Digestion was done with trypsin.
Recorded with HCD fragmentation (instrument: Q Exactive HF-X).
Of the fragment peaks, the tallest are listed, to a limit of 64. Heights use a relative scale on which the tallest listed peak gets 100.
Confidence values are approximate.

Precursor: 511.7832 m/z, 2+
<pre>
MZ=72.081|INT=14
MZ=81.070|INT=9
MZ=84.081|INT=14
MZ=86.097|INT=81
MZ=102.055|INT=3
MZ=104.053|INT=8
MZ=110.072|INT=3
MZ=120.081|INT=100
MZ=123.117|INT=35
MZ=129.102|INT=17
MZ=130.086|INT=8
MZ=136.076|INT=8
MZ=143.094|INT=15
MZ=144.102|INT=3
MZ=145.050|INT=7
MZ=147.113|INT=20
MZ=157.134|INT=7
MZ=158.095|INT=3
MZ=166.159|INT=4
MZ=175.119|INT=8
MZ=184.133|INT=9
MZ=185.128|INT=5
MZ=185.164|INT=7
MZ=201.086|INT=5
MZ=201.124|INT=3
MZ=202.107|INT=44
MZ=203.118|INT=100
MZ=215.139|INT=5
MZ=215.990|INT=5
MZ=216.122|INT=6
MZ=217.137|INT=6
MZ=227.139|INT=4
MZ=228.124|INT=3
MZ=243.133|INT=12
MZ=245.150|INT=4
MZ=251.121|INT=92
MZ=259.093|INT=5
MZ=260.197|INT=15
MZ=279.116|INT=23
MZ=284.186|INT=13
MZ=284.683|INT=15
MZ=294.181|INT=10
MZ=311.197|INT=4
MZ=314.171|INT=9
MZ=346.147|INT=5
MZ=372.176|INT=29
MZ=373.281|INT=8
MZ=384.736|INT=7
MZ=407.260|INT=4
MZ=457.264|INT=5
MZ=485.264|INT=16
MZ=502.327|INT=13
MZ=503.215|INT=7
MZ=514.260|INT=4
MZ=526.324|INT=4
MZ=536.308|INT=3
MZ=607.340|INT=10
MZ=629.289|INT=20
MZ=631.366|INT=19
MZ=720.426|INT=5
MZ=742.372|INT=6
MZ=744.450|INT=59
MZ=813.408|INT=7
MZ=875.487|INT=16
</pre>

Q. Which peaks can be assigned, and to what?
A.
147.11  y1+
260.20  y2+
373.28  y3+
502.33  y4+
631.37  y5+
744.45  y6+
875.49  y7+
279.12  b2+
129.10  y1-H2O+
130.09  y1-NH3+
251.12  a2+
215.14  internal IE-CO
243.13  internal IE
259.09  internal EE
372.18  internal IEE
485.26  internal IEEI
503.22  internal MIEE
84.08  immonium K-NH3
86.10  immonium L/I
102.06  immonium E
104.05  immonium M
120.08  immonium F

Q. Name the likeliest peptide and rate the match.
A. FMIEEILK, probability 99%

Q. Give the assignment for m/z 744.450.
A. The ion y6+ gives the peak at m/z 744.450; it corresponds to the last 6 residues (IEEILK), charge 1+.